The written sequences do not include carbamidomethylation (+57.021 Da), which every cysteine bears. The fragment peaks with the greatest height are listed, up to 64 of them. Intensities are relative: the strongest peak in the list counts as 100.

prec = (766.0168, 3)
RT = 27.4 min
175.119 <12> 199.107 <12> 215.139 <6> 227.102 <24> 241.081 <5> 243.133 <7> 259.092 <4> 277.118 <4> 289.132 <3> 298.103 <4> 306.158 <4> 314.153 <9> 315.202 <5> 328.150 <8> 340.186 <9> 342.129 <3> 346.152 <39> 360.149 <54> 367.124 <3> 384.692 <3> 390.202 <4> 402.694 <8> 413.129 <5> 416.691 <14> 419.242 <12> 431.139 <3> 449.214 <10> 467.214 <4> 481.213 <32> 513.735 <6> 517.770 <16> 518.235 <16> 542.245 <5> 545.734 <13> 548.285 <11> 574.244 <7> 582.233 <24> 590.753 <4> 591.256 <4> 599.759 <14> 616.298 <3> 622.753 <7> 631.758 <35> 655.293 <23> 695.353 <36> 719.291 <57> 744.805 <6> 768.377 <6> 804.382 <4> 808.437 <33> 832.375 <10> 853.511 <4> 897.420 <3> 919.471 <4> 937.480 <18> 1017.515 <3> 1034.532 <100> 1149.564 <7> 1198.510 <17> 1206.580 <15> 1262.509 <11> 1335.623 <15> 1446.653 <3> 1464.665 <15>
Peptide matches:
  M(ox)RYDHIEEGDPEIFELMR - 99%
Explained intensity: 84%
Cleavages seen: 14 of 17
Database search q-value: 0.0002
Protein: Serine hydroxymethyltransferase (glyA, B5Y8G6)
Residues: 1-18
Residues whose order the peaks leave open: M1-D4
Ion assignments: y1 (175.12); int. PE-CO (199.11); int. IE-CO (215.14); int. PE (227.10); int. EE-H2O (241.08); int. IE (243.13); int. EE (259.09); int. FE (277.12); y2-NH3 (289.13); y2 (306.16); int. PEI (340.19); int. DPE (342.13); b5++ (360.15); int. EIF (390.20); b6++ (416.69); y3 (419.24); int. EEGD (431.14); b7++ (481.21); y8++ (517.77); b4-CH4SO (518.24); b8++ (545.73); y4 (548.29); b9++ (574.24); b4 (582.23); int. PEIFE (616.30); b10-H2O++ (622.75); b10++ (631.76); b5-CH4SO (655.29); y5 (695.35); b5 (719.29); b12++ (744.81); b6-CH4SO (768.38); a6 (804.38); y6 (808.44); b6 (832.38); b7-CH4SO (897.42); y7-H2O (919.47); y7 (937.48); y8-NH3 (1017.52); y8 (1034.53); y9 (1149.56); b10-CH4SO (1198.51); y10 (1206.58); b10 (1262.51); y11 (1335.62); y12-H2O (1446.65); y12 (1464.67)

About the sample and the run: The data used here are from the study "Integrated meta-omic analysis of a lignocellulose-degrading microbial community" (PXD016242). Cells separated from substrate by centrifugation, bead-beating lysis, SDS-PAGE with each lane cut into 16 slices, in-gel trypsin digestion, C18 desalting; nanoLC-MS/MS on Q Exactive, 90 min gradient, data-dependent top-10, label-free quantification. The sample: organism: SEM1b microbial consortium (Ruminiclostridium thermocellum, Coprothermobacter proteolyticus, Methanothermobacter thermautotrophicus and others); material: cells from culture; medium: spruce cellulose medium; time: 18 h. Protease used: trypsin. How were the spectra acquired? On Q Exactive, using HCD.